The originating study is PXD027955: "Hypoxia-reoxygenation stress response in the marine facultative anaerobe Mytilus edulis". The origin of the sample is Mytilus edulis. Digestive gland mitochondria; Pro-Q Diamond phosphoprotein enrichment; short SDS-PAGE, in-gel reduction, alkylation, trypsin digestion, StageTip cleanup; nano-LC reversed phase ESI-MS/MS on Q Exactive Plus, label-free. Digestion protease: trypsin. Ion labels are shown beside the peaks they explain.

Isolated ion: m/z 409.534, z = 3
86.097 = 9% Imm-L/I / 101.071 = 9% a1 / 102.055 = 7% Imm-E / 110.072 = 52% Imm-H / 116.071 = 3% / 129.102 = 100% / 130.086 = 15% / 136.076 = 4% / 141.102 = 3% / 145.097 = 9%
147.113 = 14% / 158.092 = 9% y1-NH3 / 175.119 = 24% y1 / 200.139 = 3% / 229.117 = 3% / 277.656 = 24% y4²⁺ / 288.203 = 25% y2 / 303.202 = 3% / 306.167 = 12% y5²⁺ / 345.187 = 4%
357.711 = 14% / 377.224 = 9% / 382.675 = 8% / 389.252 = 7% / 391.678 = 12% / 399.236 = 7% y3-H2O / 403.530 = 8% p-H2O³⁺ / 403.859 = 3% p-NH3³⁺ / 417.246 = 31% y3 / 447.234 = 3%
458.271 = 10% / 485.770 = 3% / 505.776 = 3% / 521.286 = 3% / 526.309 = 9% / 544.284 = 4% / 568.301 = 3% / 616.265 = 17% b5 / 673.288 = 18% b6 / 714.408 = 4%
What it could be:
#1 QRSEDGHEIR, near certain, 99%
PTMs: none
Elemental formula: C48H79N19O19
Monoisotopic mass: 1225.5800 Da
Intensity explained: 50%
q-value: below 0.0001
Neutral mass: 1225.580 Da
Residues whose order the peaks leave open: Q1-D5